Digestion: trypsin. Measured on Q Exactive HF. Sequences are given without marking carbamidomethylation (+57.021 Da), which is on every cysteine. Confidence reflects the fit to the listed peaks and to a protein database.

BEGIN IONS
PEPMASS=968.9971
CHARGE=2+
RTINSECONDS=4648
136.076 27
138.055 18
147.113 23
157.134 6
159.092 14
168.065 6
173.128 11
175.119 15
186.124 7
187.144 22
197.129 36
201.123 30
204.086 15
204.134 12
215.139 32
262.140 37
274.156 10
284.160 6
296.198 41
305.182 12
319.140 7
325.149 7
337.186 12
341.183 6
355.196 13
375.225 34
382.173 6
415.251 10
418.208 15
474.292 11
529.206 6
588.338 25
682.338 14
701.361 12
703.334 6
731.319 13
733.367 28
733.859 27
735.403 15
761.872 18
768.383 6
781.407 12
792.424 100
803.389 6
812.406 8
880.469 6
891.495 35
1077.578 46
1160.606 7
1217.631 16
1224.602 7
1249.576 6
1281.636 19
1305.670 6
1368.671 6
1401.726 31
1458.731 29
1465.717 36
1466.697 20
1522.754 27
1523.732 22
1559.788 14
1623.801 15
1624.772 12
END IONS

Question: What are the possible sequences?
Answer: LTVTGPSGM[Oxidation]WVGFNVIDK (confidence 0.99)

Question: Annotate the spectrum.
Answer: 147.113 = y1, 262.140 = y2, 375.225 = y3, 474.292 = y4, 588.338 = y5, 735.403 = y6, 792.424 = y7, 891.495 = y8, 1077.578 = y9, 1224.602 = y10, 1281.636 = y11, 1368.671 = y12, 1465.717 = y13, 733.367 = y13²⁺, 1522.754 = y14, 761.872 = y14²⁺, 1623.801 = y15, 812.406 = y15²⁺, 215.139 = b2, 415.251 = b4, 1160.606 = y10-CH4SO, 1217.631 = y11-CH4SO, 1401.726 = y13-CH4SO, 701.361 = y13-CH4SO²⁺, 1458.731 = y14-CH4SO, 1559.788 = y15-CH4SO, 803.389 = y15-H2O²⁺, 197.129 = b2-H2O, 296.198 = b3-H2O, 187.144 = a2, 173.128 = int TV-CO, 201.123 = int TV, 319.140 = int GFN, 355.196 = int VTGP, 418.208 = int VGFN, 159.092 = imm W

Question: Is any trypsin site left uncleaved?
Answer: No missed cleavages.

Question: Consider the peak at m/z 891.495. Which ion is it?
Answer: That peak, m/z 891.495, is y8: the last 8 residues (VGFNVIDK), charge 1+.

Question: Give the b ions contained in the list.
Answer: b2 and b4.